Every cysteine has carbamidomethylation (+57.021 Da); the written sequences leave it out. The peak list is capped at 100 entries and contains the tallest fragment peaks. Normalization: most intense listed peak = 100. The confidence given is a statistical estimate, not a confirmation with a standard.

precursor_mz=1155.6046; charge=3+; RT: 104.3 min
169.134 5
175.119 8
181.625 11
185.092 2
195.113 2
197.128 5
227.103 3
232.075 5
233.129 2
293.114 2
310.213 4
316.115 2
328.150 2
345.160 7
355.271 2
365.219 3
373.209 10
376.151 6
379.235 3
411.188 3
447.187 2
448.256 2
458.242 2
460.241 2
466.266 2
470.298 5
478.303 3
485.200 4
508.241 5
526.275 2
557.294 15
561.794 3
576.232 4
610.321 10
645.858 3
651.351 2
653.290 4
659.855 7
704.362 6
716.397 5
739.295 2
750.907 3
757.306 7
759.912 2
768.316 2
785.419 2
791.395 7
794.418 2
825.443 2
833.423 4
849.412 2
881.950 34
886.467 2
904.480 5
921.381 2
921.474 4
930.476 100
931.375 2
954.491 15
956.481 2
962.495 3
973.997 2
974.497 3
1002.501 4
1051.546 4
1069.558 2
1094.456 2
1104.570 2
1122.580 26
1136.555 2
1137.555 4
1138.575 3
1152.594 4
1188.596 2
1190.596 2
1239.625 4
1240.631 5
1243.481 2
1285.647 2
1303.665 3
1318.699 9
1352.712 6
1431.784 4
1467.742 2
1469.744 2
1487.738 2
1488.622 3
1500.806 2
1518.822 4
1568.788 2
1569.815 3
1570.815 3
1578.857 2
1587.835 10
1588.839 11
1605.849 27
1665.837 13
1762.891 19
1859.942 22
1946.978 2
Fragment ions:
y(17)^2+	930.476
y(16)^2+	881.950
b(16)	1605.849
b(11)	1122.580
y(17)	1859.942
y(16)	1762.891
y(5)	557.294
b(9)	954.491
y(15)	1665.837
b(16)-H2O iso1	1588.839
b(16)-H2O	1587.835
b(12)^2+	610.321
y(3)	373.209
b(13)	1318.699
b(13)^2+	659.855
y(7)	791.395
y(6)	704.362
y(12)	1352.712
int(PPPTD)	508.241
int(PV)	197.128
b(14)^2+	716.397
y(11) iso1	1240.631
b(4)	470.298
y(8)	904.480
b(3)-H2O^2+	169.134
b(10)	1051.546
y(17)-H2O^2+	921.474
y(10)	1152.594
b(14)	1431.784
int(PVL)	310.213
y(15)^2+	833.423
b(15)	1518.822
y(11)	1239.625
int(PNSGE)	485.200
int(EP)	227.103
int(PAPV)	365.219
y(18)^2+ iso1	974.497
b(15)-H2O^2+	750.907
int(PPTD)	411.188
b(11)^2+	561.794
int(PAPVL)	478.303
y(4)	460.241
y(18)	1946.978
y(18)^2+	973.997
b(16)-H2O^2+	794.418
b(3)	355.271
y(13)	1467.742
y(14)	1568.788
int(PP)	195.113
int(SP)	185.092
b(15)-H2O	1500.806
y(8)-H2O	886.467
b(11)-H2O	1104.570
b(10)^2+	526.275
b(8)	825.443
b(15)^2+	759.912
Call: KILDPNSGEPAPVLSSPPPTDLSTFLSFPSPEK (99%)
Mods: none | Precursor mass error: +4.5 ppm | Matched intensity: 78% | Cleavages seen: 24 of 32 | Measured neutral mass: 3463.792 Da | Order taken from the database: K1-L3, P5-G8, T24-F25, P31-K33

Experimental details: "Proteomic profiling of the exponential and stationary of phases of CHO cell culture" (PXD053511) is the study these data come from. This sample is of Cricetulus griseus origin. Cells treated briefly with cycloheximide, pelleted, RIPA lysis with sonication, semi-automated SP3 tryptic digestion; nano-LC C18 (50 cm PepMap) 140 min gradient, Orbitrap Eclipse positive-mode DDA with HCD, Orbitrap MS2. Sample details: strain: CHO-K1GS (non-antibody producing); material: cell pellet; medium: CD FortiCHO with 4 mM L-glutamine; treatment: cycloheximide before harvest; dose: 100 µg/ml for 5 min; time: 96 h (exponential phase). Proteolysis was carried out with trypsin. Fragmentation was carried out by HCD, with Orbitrap Eclipse as the instrument.